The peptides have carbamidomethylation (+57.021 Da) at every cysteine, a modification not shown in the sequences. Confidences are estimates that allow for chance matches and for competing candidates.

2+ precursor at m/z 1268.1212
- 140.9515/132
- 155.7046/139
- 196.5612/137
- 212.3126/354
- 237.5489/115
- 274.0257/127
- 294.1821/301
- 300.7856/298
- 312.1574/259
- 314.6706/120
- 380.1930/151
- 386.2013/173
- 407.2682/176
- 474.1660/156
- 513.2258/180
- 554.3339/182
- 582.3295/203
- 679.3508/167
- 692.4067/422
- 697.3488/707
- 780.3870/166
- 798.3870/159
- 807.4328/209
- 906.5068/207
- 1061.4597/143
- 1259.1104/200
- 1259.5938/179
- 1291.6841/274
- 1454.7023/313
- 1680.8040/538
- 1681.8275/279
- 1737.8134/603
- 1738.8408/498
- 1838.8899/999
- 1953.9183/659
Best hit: LASGGPVDTGPEYQQEVDRELFK (confident, 99%)
Modifications: none
Chemical formula: C111H171N29O39
Error: -0.4 ppm
Explained intensity: 67%
Backbone bonds with an ion: 12 of 22
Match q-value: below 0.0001
Protein match: ATP synthase peripheral stalk subunit F6, mitochondrial (Atp5pf, P21571)
Location: 55-77
Taxon: Rattus norvegicus
Stretches of unproven order: L1-G5, P6-V7, P11-E12, Q14-E16, R19-E20, F22-K23
Explained peaks: 294.18 y2, 386.20 b5, 407.27 y3, 582.33 b7, 679.35 b8-H2O, 692.41 y5, 697.35 b8, 780.39 b9-H2O, 798.39 b9, 807.43 y6, 906.51 y7, 1259.11 parent-H2O++, 1259.59 parent-NH3++, 1291.68 y10, 1454.70 y11, 1680.80 y13, 1737.81 y14, 1838.89 y15, 1953.92 y16

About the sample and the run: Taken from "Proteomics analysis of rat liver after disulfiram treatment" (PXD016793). Sample from Rattus norvegicus. Sample details: strain: Sprague-Dawley; material: liver; treatment: none (standard diet alone); dose: 0 mg/kg body weight; medium: standard diet; time: 12 weeks. The proteins underwent trypsin digestion. The instrument in this experiment was Q Exactive; ions were fragmented by HCD.